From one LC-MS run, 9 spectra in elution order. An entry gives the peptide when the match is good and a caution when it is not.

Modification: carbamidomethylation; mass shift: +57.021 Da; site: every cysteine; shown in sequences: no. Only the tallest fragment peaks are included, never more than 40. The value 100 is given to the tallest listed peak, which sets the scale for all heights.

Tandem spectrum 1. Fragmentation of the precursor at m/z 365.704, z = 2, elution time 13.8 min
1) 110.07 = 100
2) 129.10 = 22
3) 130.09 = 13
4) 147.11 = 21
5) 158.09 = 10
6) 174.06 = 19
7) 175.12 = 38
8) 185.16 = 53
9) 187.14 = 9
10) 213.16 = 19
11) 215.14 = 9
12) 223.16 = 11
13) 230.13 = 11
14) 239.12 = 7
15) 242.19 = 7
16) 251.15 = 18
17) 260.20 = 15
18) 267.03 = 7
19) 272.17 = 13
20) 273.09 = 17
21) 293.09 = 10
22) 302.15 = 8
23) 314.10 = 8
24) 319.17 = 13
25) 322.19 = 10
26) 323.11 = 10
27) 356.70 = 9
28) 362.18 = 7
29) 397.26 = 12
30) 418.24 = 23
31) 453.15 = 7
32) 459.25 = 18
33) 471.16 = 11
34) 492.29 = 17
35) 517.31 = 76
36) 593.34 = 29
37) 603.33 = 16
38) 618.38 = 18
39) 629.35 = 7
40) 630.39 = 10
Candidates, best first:
- GRTSGPR - 35%
- TGRSPGR - 5%
- another sequence or form - 60%
Another sequence also explains some of the peaks.
Identified fragments under the best match:
  175.12 y1
  272.17 y2
  158.09 y1-NH3
  356.70 precursor-H2O++

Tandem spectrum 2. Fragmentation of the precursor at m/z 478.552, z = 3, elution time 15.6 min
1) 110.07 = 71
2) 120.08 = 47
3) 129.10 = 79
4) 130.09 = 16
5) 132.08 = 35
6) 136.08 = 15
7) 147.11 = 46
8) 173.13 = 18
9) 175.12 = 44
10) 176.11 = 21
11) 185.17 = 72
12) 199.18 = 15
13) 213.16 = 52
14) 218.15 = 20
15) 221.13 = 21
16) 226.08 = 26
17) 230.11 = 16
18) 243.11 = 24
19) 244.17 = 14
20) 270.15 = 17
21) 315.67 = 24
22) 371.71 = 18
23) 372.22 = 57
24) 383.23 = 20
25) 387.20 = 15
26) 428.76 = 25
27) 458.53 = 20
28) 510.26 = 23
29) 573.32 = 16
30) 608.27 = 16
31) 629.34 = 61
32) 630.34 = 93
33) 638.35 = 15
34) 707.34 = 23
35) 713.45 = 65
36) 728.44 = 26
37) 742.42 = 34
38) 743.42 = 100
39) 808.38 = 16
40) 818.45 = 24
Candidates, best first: no confident match

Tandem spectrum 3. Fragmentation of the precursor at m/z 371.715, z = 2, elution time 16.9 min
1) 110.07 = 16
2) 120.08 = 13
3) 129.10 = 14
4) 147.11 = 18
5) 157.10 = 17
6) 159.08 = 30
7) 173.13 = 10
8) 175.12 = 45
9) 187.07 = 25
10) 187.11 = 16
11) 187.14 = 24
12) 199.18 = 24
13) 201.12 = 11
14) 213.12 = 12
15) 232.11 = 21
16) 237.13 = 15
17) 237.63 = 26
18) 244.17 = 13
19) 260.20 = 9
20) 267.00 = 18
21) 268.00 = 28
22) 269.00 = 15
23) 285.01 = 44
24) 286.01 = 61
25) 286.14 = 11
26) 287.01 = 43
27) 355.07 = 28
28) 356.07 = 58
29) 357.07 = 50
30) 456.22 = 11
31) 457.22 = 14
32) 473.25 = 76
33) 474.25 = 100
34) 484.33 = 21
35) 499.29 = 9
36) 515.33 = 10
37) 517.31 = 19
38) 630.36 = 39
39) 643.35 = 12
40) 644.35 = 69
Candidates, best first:
- VSPGVAGR - 30%
- another sequence or form - 70%
Identified fragments:
  175.12 y1
  643.35 y7
  187.11 b2

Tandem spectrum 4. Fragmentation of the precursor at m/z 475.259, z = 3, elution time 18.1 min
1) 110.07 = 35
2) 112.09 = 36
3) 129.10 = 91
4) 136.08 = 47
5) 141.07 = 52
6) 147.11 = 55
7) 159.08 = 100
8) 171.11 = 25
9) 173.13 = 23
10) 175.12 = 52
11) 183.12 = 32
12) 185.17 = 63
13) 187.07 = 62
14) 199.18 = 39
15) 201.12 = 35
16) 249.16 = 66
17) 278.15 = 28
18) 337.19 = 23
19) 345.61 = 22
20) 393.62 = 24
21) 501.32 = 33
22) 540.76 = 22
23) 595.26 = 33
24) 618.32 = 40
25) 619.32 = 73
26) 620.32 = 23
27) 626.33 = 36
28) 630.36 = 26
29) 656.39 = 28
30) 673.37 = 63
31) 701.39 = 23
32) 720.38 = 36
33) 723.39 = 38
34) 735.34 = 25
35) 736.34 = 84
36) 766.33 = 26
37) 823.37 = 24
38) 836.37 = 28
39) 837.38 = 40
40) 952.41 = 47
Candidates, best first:
- RVEPGSPAEAAALR - 80%
- another sequence or form - 20%
Identified fragments:
  175.12 y1
  501.32 y5
  630.36 y6
  701.39 y7
  626.33 b6
  723.39 b7
  112.09 immonium R-NH3

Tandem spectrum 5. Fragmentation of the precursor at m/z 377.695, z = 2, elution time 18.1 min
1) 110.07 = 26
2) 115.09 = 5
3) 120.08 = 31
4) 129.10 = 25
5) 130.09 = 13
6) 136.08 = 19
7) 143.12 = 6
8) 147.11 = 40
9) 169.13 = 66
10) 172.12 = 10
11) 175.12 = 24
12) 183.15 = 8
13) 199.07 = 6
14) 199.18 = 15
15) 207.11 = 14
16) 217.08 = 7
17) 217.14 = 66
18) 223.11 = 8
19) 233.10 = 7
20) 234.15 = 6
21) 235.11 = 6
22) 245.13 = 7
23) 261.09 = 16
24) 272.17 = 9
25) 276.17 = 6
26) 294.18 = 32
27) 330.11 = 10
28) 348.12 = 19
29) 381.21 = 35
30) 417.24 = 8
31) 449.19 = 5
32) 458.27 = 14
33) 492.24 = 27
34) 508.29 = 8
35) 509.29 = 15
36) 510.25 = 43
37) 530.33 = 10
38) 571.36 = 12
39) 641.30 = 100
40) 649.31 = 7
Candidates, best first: unknown

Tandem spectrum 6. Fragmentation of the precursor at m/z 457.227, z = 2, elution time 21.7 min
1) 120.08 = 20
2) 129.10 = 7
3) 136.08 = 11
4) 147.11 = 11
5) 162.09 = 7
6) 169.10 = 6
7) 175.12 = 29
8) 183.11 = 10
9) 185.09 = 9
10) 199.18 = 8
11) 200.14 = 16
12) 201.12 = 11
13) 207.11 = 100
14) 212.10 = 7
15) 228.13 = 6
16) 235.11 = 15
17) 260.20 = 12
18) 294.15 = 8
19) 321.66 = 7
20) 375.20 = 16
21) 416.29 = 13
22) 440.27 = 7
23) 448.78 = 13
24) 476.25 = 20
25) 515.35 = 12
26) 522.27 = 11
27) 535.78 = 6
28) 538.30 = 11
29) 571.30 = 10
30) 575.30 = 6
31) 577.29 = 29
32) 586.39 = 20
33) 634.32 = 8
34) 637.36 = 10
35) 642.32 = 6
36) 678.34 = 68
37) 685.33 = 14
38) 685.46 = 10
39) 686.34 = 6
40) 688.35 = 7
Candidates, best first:
- EVYFAER - 30%
- KADHEADK - 10%
- another sequence or form - 60%
Another sequence also explains some of the peaks.
Identified fragments under the best match:
  175.12 y1
  375.20 y3
  522.27 y4
  685.33 y5
  201.12 a2
  120.08 immonium F
  136.08 immonium Y

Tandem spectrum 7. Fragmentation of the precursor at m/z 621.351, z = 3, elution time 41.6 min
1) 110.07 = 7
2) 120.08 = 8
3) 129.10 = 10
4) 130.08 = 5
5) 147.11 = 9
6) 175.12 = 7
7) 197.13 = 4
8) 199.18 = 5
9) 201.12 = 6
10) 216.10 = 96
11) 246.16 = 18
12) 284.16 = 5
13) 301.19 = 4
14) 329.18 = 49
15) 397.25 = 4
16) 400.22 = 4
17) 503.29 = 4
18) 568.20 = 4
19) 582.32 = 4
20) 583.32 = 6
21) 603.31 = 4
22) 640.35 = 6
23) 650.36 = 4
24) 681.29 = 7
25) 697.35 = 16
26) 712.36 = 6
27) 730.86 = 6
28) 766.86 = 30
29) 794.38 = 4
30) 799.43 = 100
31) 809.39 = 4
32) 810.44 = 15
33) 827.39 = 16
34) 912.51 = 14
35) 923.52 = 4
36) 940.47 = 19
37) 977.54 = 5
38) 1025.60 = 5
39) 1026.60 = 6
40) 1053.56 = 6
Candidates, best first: none found
Several fragments fit a peptide of similar m/z: TNIIPVIEDAR (2+), giving y1 175.12, b2 216.10, y2 246.16, b3 329.18, y5 603.31, y7 799.43, y8 912.51, y9 1025.60

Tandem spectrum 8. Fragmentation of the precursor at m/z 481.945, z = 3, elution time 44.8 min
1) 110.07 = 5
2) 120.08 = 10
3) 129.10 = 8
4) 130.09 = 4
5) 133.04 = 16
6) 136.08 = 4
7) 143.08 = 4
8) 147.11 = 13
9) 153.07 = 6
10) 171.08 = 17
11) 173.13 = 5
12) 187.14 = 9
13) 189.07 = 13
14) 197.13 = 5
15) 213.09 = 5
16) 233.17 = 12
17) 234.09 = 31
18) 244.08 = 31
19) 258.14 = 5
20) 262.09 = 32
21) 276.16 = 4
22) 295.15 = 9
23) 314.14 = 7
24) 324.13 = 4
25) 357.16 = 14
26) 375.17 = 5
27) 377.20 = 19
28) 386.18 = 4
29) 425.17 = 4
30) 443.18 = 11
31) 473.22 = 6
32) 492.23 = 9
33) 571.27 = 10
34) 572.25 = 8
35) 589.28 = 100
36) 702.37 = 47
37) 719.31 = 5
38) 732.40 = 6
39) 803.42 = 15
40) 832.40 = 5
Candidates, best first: unassigned

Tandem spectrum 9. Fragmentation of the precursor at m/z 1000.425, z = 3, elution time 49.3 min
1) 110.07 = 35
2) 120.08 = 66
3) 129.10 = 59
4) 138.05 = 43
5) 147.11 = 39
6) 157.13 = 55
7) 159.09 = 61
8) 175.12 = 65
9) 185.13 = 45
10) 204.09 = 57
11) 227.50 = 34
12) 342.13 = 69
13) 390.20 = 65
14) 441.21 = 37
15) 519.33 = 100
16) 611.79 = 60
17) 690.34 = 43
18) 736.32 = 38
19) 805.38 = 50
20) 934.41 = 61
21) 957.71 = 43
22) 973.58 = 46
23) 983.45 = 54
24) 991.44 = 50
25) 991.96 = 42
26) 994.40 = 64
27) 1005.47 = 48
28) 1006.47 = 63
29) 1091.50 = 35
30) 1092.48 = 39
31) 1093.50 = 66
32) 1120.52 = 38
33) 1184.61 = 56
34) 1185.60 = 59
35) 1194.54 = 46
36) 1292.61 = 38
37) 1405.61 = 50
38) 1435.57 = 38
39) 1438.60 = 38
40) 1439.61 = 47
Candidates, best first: unknown

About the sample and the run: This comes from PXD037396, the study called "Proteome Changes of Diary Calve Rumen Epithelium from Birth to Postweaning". The sample is from Bos taurus. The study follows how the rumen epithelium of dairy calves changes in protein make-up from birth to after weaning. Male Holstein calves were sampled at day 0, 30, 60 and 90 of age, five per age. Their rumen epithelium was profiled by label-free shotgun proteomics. The protein sample was treated with trypsin for digestion. These are HCD spectra acquired on Q Exactive HF.